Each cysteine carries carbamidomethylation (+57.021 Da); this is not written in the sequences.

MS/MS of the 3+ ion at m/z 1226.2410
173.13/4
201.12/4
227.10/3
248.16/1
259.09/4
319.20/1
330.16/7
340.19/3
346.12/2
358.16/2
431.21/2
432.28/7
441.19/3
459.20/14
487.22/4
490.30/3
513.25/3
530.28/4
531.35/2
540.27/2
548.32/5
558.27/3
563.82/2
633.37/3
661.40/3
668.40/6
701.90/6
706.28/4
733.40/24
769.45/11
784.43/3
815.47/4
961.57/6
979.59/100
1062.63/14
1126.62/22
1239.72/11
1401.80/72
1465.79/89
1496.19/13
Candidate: SLEEVGAGDQGHM[+15.9949]FGYATDETPELM[+15.9949]PLTHVLATK (0.90)
Calculated monoisotopic mass: 3675.7073 Da | Share of listed intensity explained: 94% | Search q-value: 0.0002 | Protein match: S-adenosylmethionine synthase (PPAR00522_LOCUS7771, A0A7S0YBR9) | Measured neutral mass: 3675.701 Da
Annotation:
173.13: a(2)
201.12: b(2)
227.10: int PE
248.16: y(2)
259.09: int EE
319.20: y(3)
330.16: b(3)
340.19: int PEL
346.12: int TDE
358.16: int EEV
431.21: a(4)
432.28: y(4)
441.19: b(4)-H2O
459.20: b(4)
487.22: int PELM[+15.9949]
490.30: y(9)++
531.35: y(5)
540.27: b(5)-H2O
548.32: int PLTHV
558.27: b(5)
563.82: y(10)++
661.40: int PLTHVL
668.40: y(6)
733.40: y(13)++
769.45: y(7)
961.57: y(9)-H2O
979.59: y(9)
1062.63: y(10)-CH4SO
1126.62: y(10)
1239.72: y(11)
1401.80: y(13)-CH4SO
1465.79: y(13)
1496.19: y(27)++

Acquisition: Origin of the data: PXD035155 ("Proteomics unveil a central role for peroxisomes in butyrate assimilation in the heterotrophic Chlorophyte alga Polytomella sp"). Sample species: Polytomella sp. SAG 198.80. Sample conditions: strain: SAG 198.80; material: cells; medium: HAP medium with acetate (1 gC/L); time: exponential growth phase. The peptides result from digestion with trypsin. Spectra from Q Exactive HF.